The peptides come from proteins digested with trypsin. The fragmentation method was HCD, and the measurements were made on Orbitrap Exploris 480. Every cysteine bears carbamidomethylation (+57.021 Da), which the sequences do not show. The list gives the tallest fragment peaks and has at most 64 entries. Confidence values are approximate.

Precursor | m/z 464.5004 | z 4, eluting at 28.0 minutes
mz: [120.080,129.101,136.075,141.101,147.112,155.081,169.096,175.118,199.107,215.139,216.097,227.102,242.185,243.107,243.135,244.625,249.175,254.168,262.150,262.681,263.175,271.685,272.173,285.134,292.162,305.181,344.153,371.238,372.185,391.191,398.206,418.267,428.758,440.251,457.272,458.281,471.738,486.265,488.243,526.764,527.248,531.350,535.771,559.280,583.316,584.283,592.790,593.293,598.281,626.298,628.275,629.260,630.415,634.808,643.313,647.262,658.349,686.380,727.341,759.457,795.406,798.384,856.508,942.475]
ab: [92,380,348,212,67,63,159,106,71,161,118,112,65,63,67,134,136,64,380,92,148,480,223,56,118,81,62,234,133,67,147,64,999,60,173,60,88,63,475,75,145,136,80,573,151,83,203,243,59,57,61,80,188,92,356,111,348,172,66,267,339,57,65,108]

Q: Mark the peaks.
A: y1 = 175.118, y2 = 262.150, y3 = 391.191, y4 = 488.243, y4^2 = 244.625, y5 = 559.280, y6 = 658.349, y7 = 795.406, y7^2 = 398.206, y8 = 942.475, y8^2 = 471.738, y9^2 = 535.771, y10^2 = 592.790, y11^2 = 643.313, b2 = 242.185, b4 = 457.272, y9-18^2 = 526.764, y10-17^2 = 584.283, b4-17 = 440.251, int(TNQ) = 344.153, immonium F = 120.080, y10^2 iso1 = 593.293

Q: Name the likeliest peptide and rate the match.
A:
  LKNTLTNQFHVAPESR: 99%

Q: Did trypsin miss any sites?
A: Total missed: 1 (after K2).

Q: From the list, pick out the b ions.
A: b2 and b4.